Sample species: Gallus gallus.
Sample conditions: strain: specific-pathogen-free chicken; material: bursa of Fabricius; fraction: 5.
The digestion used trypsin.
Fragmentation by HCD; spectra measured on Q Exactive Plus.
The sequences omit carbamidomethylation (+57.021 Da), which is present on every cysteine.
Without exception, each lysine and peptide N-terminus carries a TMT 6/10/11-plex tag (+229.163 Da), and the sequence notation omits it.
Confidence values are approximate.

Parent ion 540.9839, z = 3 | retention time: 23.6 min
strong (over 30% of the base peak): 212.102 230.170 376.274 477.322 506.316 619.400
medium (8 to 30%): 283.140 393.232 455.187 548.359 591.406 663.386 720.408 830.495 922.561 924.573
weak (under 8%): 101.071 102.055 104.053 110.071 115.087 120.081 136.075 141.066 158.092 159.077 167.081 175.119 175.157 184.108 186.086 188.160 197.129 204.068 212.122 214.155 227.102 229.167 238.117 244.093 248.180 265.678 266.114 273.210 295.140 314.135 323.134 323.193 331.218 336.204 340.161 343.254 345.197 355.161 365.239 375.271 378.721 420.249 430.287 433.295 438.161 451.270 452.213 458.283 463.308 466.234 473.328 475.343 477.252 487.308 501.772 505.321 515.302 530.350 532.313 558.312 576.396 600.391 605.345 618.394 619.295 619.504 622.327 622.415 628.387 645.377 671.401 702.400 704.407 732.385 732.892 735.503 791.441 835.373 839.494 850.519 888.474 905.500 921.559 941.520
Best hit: YLIPNAGDATK
P(correct): 0.99
Modifications: only the fixed ones; Chemical formula: C68[13C]8H123N15[15N]2O21; Theoretical neutral mass: 1619.9289 Da; Mass error: +0.6 ppm; Cleavages seen: 9 of 10; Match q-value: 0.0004; Protein match: TBC1 domain family member 23 (TBC1D23, Q5F415); Organism: Gallus gallus; Observed mass: 1619.930 Da; Residues the ladder does not order: P4-N5
Peak assignments:
  376.27 y1
  477.32 y2
  548.36 y3
  663.39 y4
  720.41 y5
  791.44 y6
  501.77 y8++
  558.31 y9++
  393.23 b1
  506.32 b2
  619.40 b3
  830.50 b5
  530.35 y3-H2O
  265.68 y3-H2O++
  645.38 y4-H2O
  323.19 y4-H2O++
  702.40 y5-H2O
  941.52 b7-NH3
  365.24 a1
  591.41 a3
  158.09 int(NA-CO)
  184.11 int(PN-CO)
  186.09 int(NA)
  212.10 int(PN)
  244.09 int(AGD)
  283.14 int(PNA)
  340.16 int(PNAG)
  455.19 int(PNAGD)
  136.08 imm. Y
  230.17 intact tag